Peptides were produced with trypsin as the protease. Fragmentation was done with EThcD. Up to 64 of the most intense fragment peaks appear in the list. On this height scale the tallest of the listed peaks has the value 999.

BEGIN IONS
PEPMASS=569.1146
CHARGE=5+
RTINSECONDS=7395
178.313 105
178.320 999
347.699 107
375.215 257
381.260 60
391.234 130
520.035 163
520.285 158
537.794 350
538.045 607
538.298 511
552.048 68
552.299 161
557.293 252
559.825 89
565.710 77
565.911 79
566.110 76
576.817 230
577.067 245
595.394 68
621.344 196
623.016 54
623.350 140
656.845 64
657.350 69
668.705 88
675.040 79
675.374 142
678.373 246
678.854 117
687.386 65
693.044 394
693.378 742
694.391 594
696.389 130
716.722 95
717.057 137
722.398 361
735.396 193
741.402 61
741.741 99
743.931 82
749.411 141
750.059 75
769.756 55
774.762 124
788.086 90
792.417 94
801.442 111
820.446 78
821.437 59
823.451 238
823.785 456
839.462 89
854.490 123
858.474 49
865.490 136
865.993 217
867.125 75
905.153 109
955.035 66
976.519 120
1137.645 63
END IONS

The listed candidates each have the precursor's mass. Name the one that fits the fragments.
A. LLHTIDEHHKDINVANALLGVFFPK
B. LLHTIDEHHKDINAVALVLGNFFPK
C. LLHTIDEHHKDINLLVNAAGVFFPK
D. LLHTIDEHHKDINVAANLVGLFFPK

Option C. Matched b, y, c and z ions stand at 29 for A, 24 for B, 33 for C and 23 for D.

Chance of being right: 0.99
Ions assigned: 347.699 y6²⁺, 375.215 z3, 381.260 c3, 391.234 y3, 538.298 y4, 557.293 c9²⁺, 565.710 prec-NH3⁵⁺, 565.911 prec-NH3⁵⁺ iso1, 566.110 prec-NH3⁵⁺ iso2, 595.394 c5, 623.016 z17³⁺, 668.705 z18³⁺, 675.040 c17³⁺, 675.374 c17³⁺ iso1, 678.373 z6, 678.854 c11²⁺, 687.386 z13²⁺, 693.044 b18³⁺, 693.378 b18³⁺ iso1, 694.391 y6, 716.722 b19³⁺, 717.057 y19³⁺, 722.398 c19³⁺, 735.396 c12²⁺, 741.402 c20³⁺, 741.741 c20³⁺ iso1, 743.931 z14²⁺, 749.411 z7, 750.059 z20³⁺, 792.417 c13²⁺, 801.442 z15²⁺, 820.446 z8, 821.437 z22³⁺, 823.451 c22³⁺, 823.785 c22³⁺ iso1, 839.462 c7, 865.490 z16²⁺, 865.993 z16²⁺ iso1, 867.125 z23³⁺, 955.035 c16²⁺, 976.519 c8